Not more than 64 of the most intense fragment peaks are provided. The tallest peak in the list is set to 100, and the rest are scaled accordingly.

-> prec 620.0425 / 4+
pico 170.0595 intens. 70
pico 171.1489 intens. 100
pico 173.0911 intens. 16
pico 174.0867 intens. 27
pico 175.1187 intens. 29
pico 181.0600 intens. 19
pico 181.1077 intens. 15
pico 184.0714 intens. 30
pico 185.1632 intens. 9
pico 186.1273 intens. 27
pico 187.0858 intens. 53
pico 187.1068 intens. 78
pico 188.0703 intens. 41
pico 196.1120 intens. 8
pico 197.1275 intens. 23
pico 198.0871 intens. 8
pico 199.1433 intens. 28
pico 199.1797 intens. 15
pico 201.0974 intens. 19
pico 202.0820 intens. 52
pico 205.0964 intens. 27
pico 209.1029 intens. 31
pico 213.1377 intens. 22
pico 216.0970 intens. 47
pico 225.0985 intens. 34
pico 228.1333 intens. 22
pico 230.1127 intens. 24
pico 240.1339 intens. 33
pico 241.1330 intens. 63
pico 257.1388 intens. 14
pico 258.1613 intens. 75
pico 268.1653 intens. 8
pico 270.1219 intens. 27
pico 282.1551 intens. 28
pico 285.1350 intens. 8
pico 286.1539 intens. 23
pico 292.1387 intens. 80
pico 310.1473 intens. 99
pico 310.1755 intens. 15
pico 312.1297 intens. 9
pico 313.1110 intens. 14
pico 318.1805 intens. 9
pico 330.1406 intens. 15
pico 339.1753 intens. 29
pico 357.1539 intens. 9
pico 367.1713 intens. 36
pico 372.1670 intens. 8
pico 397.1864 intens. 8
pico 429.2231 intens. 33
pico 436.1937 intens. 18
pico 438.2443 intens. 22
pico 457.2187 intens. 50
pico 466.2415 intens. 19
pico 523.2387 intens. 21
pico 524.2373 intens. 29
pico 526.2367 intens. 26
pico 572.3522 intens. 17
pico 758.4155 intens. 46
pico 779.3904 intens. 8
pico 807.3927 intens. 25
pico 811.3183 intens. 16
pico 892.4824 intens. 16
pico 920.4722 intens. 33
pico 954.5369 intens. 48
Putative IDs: unknown

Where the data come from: The digesting enzyme was trypsin. The fragmentation method was HCD.